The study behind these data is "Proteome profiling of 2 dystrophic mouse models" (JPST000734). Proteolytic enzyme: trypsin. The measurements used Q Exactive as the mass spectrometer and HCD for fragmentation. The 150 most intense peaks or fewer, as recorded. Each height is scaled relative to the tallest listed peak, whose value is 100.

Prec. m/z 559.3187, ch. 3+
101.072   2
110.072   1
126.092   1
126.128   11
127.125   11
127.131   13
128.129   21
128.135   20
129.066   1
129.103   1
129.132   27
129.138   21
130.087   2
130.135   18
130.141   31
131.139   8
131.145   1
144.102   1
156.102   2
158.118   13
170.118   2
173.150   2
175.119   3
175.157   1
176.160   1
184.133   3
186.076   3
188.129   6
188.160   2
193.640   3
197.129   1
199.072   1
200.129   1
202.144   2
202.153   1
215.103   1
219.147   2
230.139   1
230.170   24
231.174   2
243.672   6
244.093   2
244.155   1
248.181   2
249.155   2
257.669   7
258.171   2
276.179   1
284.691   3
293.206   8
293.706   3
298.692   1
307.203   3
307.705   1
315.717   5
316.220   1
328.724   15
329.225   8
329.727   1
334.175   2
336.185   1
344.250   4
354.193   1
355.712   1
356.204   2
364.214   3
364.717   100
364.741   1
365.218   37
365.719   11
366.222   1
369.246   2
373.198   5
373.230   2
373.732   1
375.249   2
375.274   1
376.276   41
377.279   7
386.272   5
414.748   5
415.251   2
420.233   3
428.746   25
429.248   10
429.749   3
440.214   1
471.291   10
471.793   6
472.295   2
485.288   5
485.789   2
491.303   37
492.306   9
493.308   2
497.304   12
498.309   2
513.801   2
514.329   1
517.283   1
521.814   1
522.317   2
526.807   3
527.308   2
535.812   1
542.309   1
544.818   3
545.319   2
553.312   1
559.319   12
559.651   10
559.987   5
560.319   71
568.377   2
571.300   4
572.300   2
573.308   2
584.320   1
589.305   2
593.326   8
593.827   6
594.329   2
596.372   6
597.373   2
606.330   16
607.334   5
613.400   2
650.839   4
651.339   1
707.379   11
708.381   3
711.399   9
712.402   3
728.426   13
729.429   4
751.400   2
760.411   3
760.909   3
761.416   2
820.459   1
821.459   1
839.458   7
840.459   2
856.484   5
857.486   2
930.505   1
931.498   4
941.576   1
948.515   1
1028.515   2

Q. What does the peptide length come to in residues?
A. A total of 10 residues.

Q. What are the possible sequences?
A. {"[TMT6plex]-RQVDQLTN[Deamidated]DK[TMT6plex]": "confident, 99%"}

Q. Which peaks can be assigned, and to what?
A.
ion	m/z
b4++	364.717
y1	376.276
b4++ isotope	365.218
y2	491.303
reporter	130.141
reporter	129.132
b5++	428.746
tag ion	230.170
reporter	128.129
reporter	129.138
reporter	128.135
reporter	130.135
y3	606.330
reporter	127.131
b4	728.426
b2-NH3	497.304
p+++	559.319
b4++ 2nd isotope	365.719
reporter	127.125
y4	707.379
reporter	126.128
b5++ isotope	429.248
p+++ isotope	559.651
b4-NH3	711.399
y2 isotope	492.306
reporter	131.139
b8++	593.326
b2++	257.669
y1 isotope	377.279
b5-NH3	839.458
b8++ isotope	593.827
b3-NH3	596.372
p+++ 2nd isotope	559.987
b5	856.484
b1	386.272
b6++	485.288
y3 isotope	607.334
b4 isotope	729.429
y6-NH3	931.498
b9++	650.839
b5++ 2nd isotope	429.749
y4 isotope	708.381
b3++	307.203
b5-NH3++	420.233
b7-H2O++	526.807
b4-NH3 isotope	712.402
b1++	193.640
b2++ isotope	258.171
imm Q	101.072
internal DQ	244.093
b8++ 2nd isotope	594.329
b2-NH3 isotope	498.309
b5-NH3 isotope	840.459
b6++ isotope	485.789
b7-H2O++ isotope	527.308
b3	613.400
tag ion isotope	231.174
b5 isotope	857.486
y3-NH3	589.305
b2-NH3++	249.155
b3-NH3 isotope	597.373
b4-NH3++	356.204
y2 2nd isotope	493.308
b4-H2O++	355.712
internal VD	215.103
b8-H2O++	584.320
y6	948.515
y4++	354.193
y6-H2O	930.505
b3++ isotope	307.705
b2	514.329
p-H2O+++	553.312
b9++ isotope	651.339
y5	820.459
b4++ 3rd isotope	366.222
b3-NH3++	298.692
y5 isotope	821.459
reporter	131.145
b7++	535.812

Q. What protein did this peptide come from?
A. Vimentin (Vim, P20152), residues 159 to 168.

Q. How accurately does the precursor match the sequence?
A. Computed m/z 559.3175, giving +2.2 ppm error.

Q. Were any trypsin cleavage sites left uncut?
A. 1 missed, following R1.